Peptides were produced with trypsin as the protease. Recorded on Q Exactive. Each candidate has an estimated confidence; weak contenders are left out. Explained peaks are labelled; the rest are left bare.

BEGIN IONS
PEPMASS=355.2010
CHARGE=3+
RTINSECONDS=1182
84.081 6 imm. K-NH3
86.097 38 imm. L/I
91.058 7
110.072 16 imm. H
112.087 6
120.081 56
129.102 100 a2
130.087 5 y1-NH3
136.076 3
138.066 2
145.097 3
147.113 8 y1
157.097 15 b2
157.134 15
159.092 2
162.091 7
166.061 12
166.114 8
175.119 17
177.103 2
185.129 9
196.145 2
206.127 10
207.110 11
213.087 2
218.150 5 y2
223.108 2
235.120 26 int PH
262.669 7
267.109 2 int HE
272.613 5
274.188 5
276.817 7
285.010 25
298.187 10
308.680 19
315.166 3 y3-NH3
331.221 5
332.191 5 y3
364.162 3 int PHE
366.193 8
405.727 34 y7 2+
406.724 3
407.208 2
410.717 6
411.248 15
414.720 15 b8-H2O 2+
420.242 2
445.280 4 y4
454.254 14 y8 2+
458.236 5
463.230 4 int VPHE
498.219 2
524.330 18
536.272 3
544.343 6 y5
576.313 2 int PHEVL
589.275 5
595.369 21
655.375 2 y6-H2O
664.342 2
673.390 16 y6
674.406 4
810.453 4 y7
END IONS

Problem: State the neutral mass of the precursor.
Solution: The m/z less the proton mass (1.00728), all multiplied by 3, is 1062.581 Da.

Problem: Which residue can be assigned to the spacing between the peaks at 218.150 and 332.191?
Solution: The separation is 114.041, consistent with asparagine (N) at residue mass 114.043.

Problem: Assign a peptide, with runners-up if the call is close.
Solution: GVPHEVLNAK
Match confidence: 99%

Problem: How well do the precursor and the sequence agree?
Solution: The error is -1.0 ppm, given a calculated m/z of 355.2013.

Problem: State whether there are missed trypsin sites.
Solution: There are none.

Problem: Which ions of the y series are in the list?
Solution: y1, y2, y3, y4, y5, y6, y7 and y8.